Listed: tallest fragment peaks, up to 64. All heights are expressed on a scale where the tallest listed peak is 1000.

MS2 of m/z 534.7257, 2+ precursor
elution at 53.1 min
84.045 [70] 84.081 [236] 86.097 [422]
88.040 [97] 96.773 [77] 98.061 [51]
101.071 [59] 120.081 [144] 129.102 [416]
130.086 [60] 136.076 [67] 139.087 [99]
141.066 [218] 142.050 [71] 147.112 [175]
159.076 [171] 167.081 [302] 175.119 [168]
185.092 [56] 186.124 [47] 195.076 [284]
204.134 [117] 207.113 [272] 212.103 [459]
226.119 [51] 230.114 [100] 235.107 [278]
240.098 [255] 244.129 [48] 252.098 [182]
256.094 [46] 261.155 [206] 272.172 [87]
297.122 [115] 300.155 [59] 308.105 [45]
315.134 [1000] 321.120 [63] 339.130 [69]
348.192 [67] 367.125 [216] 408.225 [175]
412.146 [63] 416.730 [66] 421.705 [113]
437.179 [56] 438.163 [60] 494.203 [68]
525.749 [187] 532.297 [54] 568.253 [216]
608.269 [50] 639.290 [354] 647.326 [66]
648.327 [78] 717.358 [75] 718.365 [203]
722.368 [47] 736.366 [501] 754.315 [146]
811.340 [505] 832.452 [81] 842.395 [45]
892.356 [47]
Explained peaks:
y_1: 147.112
y_2: 261.155
y_3: 408.225
y_4: 568.253
y_5: 639.290
y_6: 754.315
y_7: 811.340
b_3: 315.134
y_1-18: 129.102
y_1-17: 130.086
y_2-17: 244.129
b_2-18: 240.098
b_3-18: 297.122
b_4-18: 412.146
a_1: 159.076
a_2: 230.114
imm E-18: 84.045
imm K-17: 84.081
imm D: 88.040
imm F: 120.081
Peptide matches:
#1 [+57.0215]-EAGDAC[+57.0215]FNK (40%)
#2 E[+57.0215]AGDAC[+57.0215]FNK (25%)
The site of the modification is ambiguous.
Precursor neutral mass: 1067.437 Da

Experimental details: Sample details: organism: Synechococcus; treatment: cyanophage infection. The protein sample was treated with trypsin for digestion. MS2 spectra: HCD, acquired on Q Exactive.